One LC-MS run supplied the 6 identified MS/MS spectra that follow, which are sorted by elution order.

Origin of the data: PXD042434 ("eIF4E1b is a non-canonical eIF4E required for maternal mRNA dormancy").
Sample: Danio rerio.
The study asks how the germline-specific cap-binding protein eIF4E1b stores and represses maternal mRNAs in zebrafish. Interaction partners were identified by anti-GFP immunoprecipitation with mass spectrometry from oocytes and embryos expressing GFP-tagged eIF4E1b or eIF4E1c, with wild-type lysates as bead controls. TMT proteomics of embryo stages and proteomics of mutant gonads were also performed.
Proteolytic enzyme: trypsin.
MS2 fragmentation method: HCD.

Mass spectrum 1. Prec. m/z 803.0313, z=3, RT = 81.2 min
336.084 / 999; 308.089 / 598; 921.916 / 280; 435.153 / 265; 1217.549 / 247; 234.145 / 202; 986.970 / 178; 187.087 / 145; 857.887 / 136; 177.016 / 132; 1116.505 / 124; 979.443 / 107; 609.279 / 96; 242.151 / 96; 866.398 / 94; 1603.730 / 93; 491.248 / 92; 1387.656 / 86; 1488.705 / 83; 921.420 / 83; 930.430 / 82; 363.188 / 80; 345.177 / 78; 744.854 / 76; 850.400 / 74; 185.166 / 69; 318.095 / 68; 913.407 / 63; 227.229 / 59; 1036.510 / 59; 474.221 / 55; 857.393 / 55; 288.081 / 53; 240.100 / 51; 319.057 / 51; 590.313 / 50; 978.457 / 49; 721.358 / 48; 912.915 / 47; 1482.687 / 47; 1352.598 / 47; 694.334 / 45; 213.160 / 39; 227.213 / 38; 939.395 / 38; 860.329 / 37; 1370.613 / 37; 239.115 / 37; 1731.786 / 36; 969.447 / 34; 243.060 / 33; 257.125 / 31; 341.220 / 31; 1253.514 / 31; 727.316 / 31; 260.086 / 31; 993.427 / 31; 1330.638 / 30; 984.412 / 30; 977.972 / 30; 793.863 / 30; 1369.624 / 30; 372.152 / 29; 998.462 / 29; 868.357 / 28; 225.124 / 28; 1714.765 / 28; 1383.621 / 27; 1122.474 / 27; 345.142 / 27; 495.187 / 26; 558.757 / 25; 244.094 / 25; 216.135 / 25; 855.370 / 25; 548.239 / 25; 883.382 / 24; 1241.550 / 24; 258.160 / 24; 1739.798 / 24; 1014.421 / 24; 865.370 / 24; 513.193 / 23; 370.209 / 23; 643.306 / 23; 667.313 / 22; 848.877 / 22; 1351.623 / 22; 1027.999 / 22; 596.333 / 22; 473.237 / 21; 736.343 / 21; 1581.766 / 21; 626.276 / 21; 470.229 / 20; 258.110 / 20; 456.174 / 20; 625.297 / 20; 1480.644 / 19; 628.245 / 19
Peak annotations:
y2+	234.145
y3+	363.188
y4+	491.248
y5+	590.313
y6+	721.358
y7+	850.400
y8+	979.443
y9+	1116.505
y9++	558.757
y10+	1217.549
y10++	609.279
y11+	1330.638
y12+	1387.656
y12++	694.334
y13+	1488.705
y13++	744.854
y14+	1603.730
y15+	1731.786
y15++	866.398
y16++	930.430
y17++	986.970
y18++	1036.510
b2+	336.084
b3+	435.153
b4+	548.239
y2-H2O+	216.135
y3-H2O+	345.177
y4-H2O+	473.237
y4-NH3+	474.221
y13-NH3++	736.343
y14-NH3++	793.863
y15-NH3+	1714.765
y15-H2O++	857.393
y15-NH3++	857.887
y16-H2O++	921.420
y16-NH3++	921.916
y17-H2O++	977.972
y17-NH3++	978.457
y18-NH3++	1027.999
b19-NH3++	1122.474
a2+	308.089
int VL-CO	185.166
int VL	213.160
int TH	239.115
int QE-H2O	240.100
int LQ	242.151
int QD	244.094
int QQ	257.125
int QE	258.110
int VLQ	341.220
int QDT	345.142
int LQQ	370.209
int QQD	372.152
Putative IDs:
1. C[+45.9877]WVLQQDTGITHEEMVQESK	probable

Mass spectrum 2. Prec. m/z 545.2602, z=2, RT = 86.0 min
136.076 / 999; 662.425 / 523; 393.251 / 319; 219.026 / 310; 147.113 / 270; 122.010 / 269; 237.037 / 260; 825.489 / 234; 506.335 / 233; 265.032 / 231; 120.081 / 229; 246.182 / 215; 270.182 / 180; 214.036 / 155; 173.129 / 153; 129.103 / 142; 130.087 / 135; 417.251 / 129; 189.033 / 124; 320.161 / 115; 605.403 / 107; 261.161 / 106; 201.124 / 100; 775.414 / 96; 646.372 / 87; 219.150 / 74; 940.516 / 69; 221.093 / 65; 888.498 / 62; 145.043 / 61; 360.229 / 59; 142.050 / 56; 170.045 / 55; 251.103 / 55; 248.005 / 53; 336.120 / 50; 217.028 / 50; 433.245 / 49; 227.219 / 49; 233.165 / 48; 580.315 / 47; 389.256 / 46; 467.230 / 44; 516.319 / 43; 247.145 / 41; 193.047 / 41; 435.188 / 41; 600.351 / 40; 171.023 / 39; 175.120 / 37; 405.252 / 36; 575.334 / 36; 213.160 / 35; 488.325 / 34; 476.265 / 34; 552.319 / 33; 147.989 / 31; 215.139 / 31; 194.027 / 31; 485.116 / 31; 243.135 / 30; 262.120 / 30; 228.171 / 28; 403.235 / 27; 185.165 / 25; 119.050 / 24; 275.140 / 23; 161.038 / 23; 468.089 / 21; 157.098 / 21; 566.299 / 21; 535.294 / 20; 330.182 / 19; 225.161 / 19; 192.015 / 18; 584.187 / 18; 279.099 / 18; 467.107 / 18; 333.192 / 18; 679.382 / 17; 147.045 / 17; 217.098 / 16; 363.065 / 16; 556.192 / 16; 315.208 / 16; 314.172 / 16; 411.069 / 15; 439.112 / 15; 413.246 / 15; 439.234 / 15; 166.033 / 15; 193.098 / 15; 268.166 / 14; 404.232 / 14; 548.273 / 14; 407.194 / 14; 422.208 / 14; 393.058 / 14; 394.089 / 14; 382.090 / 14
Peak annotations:
y1+	147.113
y2+	246.182
y3+	393.251
y4+	506.335
y5+	605.403
y6+	662.425
y7+	825.489
y7++	413.246
y8+	940.516
b2+	265.032
b4+	485.116
b5+	584.187
y1-H2O+	129.103
y1-NH3+	130.087
y2-H2O+	228.171
y4-H2O+	488.325
b4-H2O+	467.107
a1+	122.010
a2+	237.037
a5+	556.192
int GV	157.098
int VI-CO	185.165
int YG-CO	193.098
int VI	213.160
int FV-CO	219.150
int YG	221.093
int IF-CO	233.165
int FV	247.145
int DY-CO	251.103
int IF	261.161
int GVI	270.182
int DY	279.099
int YGV	320.161
int DYG	336.120
int VIF	360.229
int GVIF	417.251
int YGVI	433.245
int DYGV	435.188
imm F	120.081
imm Y	136.076
Putative IDs:
1. C[+45.9877]DYGVIFVK	probable

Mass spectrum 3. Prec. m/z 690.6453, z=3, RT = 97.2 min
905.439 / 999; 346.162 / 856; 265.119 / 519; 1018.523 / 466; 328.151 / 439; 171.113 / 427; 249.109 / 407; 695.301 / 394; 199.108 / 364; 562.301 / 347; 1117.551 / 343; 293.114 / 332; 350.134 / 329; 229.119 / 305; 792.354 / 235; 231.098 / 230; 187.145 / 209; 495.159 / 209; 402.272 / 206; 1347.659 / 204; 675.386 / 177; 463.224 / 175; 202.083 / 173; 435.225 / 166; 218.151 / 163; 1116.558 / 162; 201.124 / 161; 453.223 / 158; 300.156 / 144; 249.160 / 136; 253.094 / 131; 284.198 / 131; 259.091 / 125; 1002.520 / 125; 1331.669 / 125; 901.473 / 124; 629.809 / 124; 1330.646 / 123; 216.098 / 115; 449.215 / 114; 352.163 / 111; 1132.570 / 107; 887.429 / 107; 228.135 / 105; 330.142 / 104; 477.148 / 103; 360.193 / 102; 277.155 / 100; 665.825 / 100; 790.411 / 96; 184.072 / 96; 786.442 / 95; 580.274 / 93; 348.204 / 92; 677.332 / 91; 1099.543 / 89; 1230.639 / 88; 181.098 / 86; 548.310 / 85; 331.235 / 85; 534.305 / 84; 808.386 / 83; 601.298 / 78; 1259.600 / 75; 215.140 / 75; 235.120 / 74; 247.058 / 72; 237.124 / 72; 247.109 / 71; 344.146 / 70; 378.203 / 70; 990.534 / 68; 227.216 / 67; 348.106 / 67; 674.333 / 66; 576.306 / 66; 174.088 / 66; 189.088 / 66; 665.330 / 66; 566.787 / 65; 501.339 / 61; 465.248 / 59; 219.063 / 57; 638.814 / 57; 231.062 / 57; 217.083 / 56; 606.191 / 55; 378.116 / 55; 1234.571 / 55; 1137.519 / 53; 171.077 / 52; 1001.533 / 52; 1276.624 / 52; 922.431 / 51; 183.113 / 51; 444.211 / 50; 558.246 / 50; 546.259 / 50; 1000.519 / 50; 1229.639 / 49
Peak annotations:
y2+	249.109
y3+	346.162
y4+	495.159
b3+	348.204
b5+	562.301
b6+	675.386
b7+	790.411
b8+	905.439
b8++	453.223
b9+	1018.523
b10+	1132.570
b10++	566.787
b12+	1276.624
b12++	638.814
b13+	1347.659
b13++	674.333
y2-H2O+	231.098
y3-H2O+	328.151
y4-H2O+	477.148
y5-H2O+	606.191
b8-H2O+	887.429
b9-H2O+	1000.519
b11-H2O++	601.298
b12-NH3+	1259.600
b12-H2O++	629.809
b13-H2O++	665.330
b13-NH3++	665.825
a5+	534.305
a9+	990.534
int AV	171.113
int NS-CO	174.088
int PT-H2O	181.098
int NS-H2O	184.072
int PT	199.108
int ID-CO	201.124
int NS	202.083
int SGA	216.098
int C[+45.9877]P-CO	219.063
int IN	228.135
int ID	229.119
int DD	231.062
int PH	235.120
int C[+45.9877]P	247.058
int HD	253.094
int AVE	300.156
int NSGA	330.142
int IDD	344.146
int C[+45.9877]PT	348.106
int HDV	352.163
int VEC[+45.9877]	378.116
int PHDV	449.215
int HDVI	465.248
int PHDVID	677.332
Putative IDs:
1. LPHDVIDDINSGAVEC[+45.9877]PTE	probable

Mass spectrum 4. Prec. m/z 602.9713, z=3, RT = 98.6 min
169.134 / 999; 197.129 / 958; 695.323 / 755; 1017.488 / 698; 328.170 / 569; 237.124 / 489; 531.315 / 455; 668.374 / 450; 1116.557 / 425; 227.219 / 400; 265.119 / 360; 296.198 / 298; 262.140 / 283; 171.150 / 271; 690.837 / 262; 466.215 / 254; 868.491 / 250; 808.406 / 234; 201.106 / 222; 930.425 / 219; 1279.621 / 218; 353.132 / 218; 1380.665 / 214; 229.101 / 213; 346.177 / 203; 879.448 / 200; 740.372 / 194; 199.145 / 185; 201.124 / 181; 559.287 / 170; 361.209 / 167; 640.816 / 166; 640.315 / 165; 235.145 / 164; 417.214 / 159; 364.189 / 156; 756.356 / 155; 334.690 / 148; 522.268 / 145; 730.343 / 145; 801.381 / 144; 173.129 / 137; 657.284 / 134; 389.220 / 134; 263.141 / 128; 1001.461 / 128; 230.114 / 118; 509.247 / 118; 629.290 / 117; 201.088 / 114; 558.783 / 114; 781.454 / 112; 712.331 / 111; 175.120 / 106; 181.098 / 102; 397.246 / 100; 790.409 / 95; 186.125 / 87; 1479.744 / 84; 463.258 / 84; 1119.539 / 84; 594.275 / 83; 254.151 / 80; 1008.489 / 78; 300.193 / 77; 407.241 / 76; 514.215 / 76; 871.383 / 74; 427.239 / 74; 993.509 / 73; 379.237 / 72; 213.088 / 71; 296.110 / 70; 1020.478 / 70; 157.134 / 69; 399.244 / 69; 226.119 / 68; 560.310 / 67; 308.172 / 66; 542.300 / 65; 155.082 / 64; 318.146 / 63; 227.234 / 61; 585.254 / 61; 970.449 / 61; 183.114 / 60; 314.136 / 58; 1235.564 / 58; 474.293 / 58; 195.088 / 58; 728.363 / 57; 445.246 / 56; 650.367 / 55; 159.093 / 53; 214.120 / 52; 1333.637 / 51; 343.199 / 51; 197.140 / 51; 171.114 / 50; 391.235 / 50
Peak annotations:
y2+	262.140
y3+	361.209
y4+	474.293
y5+	531.315
y6+	668.374
y6++	334.690
y7+	781.454
y7++	391.235
y8+	868.491
y9+	1017.488
y9++	509.247
y10+	1116.557
y10++	558.783
y11+	1279.621
y11++	640.315
y12+	1380.665
y12++	690.837
y13+	1479.744
y13++	740.372
y15+++	559.287
b2+	229.101
b3+	328.170
b4+	427.239
y3-H2O+	343.199
y6-H2O+	650.367
a2+	201.106
a4+	399.244
int PVV	296.198
int VVT	300.193
int LHG	308.172
int VTY-H2O	346.177
int VTY	364.189
int PVVT	397.246
int HGIV	407.241
int VVTY	463.258
int PVVTY	560.310
y11++ M+1	640.816
Putative IDs:
1. MPVVTYVC[+45.9877]SLHGIVDK	probable

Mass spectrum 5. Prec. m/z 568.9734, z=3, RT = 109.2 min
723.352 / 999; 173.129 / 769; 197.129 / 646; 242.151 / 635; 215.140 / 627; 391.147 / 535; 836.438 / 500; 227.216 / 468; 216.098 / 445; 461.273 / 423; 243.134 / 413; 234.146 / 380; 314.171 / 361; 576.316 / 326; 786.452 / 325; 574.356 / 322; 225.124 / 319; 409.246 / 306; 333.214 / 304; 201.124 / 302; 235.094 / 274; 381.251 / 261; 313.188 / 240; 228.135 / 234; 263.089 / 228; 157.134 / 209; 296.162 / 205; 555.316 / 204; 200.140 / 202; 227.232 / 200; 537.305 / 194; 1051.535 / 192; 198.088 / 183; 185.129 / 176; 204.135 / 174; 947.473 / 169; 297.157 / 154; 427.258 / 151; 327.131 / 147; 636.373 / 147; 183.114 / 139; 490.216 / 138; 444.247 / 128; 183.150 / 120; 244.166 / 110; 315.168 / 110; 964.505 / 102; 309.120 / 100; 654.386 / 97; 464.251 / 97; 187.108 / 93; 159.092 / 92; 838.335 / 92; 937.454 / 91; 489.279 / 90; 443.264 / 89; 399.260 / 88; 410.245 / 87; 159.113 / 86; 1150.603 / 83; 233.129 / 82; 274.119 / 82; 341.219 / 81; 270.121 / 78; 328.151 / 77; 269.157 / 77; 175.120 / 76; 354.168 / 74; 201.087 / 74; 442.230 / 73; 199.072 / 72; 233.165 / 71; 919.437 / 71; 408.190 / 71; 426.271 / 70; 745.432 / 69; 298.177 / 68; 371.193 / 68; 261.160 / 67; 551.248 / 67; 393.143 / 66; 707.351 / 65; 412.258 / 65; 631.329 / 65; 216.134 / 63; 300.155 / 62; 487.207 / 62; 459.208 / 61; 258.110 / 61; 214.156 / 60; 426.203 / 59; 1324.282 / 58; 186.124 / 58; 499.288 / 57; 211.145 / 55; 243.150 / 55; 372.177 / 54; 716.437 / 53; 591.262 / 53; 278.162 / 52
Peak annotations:
y2+	234.146
y3+	333.214
y4+	461.273
y5+	574.356
y6+	723.352
y7+	836.438
y8+	964.505
y9+	1051.535
y10+	1150.603
b2+	243.134
b3+	314.171
b4+	427.258
b5+	555.316
b6+	654.386
y2-H2O+	216.134
y4-H2O+	443.264
y4-NH3+	444.247
y8-NH3+	947.473
y11-NH3++	631.329
b2-H2O+	225.124
b3-H2O+	296.162
b4-H2O+	409.246
b5-H2O+	537.305
b6-H2O+	636.373
a2+	215.140
a4+	399.260
int QVS-H2O	297.157
int ALQ	313.188
int QVS	315.168
int LQV	341.219
int QIC[+45.9877]	391.147
int ALQV	412.258
int LALQ	426.271
int C[+45.9877]IQV	490.216
Putative IDs:
1. ELALQVSQIC[+45.9877]IQVSK	probable

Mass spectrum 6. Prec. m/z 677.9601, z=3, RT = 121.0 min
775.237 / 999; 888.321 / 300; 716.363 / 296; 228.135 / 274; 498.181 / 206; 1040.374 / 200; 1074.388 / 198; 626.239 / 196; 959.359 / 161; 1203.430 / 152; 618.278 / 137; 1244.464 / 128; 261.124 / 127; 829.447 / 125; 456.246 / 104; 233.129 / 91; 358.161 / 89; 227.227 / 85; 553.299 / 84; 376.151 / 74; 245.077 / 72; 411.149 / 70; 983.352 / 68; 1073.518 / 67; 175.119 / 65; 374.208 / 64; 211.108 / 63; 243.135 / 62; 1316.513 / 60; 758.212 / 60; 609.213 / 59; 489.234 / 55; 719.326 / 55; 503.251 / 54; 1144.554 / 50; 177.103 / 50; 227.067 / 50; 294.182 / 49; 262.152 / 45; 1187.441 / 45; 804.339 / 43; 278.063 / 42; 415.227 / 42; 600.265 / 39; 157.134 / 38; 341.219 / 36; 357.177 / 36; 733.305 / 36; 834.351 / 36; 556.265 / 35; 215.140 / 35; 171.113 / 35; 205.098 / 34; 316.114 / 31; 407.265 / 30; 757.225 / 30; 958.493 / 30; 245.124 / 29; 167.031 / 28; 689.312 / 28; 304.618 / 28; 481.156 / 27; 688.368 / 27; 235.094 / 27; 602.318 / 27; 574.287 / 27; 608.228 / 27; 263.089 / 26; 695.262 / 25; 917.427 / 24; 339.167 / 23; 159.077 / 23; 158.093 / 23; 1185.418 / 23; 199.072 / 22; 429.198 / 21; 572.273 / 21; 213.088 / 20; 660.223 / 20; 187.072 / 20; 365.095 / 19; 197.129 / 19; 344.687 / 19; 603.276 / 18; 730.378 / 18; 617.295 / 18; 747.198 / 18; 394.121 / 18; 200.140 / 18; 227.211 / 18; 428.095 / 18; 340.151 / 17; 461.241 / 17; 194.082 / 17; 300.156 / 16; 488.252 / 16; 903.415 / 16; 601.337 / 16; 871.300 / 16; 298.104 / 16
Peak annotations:
y1+	175.119
y2+	262.152
y3+	411.149
y4+	498.181
y5+	626.239
y6+	775.237
y7+	888.321
y8+	959.359
y9+	1074.388
y10+	1203.430
y11+	1316.513
b2+	228.135
b3+	341.219
b4+	456.246
b5+	553.299
b6+	716.363
b7+	829.447
b8+	958.493
b9+	1073.518
b10+	1144.554
y1-NH3+	158.093
y2-NH3+	245.124
y3-NH3+	394.121
y4-NH3+	481.156
y5-H2O+	608.228
y5-NH3+	609.213
y5-H2O++	304.618
y6-H2O+	757.225
y6-NH3+	758.212
y7-NH3+	871.300
y10-H2O+	1185.418
b2-NH3+	211.108
a2+	200.140
a6+	688.368
int DA-CO	159.077
int DA	187.072
int DP	213.088
int LE-CO	215.140
int ED-H2O	227.067
int PY-CO	233.129
int IC[+45.9877]-CO	235.094
int LE	243.135
int ED	245.077
int PY	261.124
int IC[+45.9877]	263.089
int C[+45.9877]Q	278.063
int EDA-H2O	298.104
int DAI	300.156
int EDA	316.114
int LED-H2O	340.151
int QID	357.177
int LED	358.161
int C[+45.9877]QS	365.095
int PYL	374.208
int DPY	376.151
int LEDA	429.198
int IDPY	489.234
int PYLE	503.251
int PYLED	618.278
int PYLEDA	689.312
Putative IDs:
1. VQIDPYLEDAIC[+45.9877]QSC[+45.9877]SR	probable